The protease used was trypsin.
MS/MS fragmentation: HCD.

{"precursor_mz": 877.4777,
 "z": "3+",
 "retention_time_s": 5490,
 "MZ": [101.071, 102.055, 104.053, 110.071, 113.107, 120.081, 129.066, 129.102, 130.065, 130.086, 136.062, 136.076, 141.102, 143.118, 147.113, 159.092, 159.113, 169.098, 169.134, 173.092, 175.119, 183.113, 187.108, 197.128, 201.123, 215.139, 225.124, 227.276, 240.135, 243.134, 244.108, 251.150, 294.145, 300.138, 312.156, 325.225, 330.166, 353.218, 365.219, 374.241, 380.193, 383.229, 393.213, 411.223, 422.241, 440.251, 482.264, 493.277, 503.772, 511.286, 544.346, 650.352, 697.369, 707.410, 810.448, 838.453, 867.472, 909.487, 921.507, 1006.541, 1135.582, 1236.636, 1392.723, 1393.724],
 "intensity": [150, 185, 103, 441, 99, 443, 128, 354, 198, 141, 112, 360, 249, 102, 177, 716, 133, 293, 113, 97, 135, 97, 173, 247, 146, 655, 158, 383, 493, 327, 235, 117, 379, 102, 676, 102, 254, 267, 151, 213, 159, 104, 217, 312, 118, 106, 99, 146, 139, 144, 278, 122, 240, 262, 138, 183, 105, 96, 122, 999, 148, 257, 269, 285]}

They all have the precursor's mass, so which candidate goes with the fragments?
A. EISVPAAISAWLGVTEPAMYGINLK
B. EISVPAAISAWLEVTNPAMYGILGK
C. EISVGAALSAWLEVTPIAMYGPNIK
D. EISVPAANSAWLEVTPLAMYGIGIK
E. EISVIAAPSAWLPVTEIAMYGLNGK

Answer: A
b and y ions that find a matching peak: 13 for A, 5 for B, 6 for C, 4 for D and 4 for E.

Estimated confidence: probable
Labelled peaks: 102.055 -> a1+, 104.053 -> imm M, 129.102 -> y1-H2O+, 130.086 -> y1-NH3+, 136.076 -> imm Y, 141.102 -> int PA-CO, 147.113 -> y1+, 159.092 -> imm W, 159.113 -> int SV-CO, 169.098 -> int PA, 169.134 -> int VP-CO, 183.113 -> int IS-H2O, 187.108 -> int SV, 197.128 -> int VP, 201.123 -> int IS, 215.139 -> a2+, 225.124 -> b2-H2O+, 240.135 -> int PAA, 243.134 -> b2+, 300.138 -> int PAM, 312.156 -> b3-H2O+, 330.166 -> b3+, 353.218 -> int PAAI, 374.241 -> y3+, 411.223 -> b4-H2O+, 440.251 -> int PAAIS, 503.772 -> y9++, 511.286 -> int PAAISA, 544.346 -> y5+, 650.352 -> b7-H2O+, 707.410 -> y6+, 838.453 -> y7+, 909.487 -> y8+, 921.507 -> b10-H2O+, 1006.541 -> y9+, 1135.582 -> y10+, 1236.636 -> y11+, 1392.723 -> y13+, 1393.724 -> y13+ isotope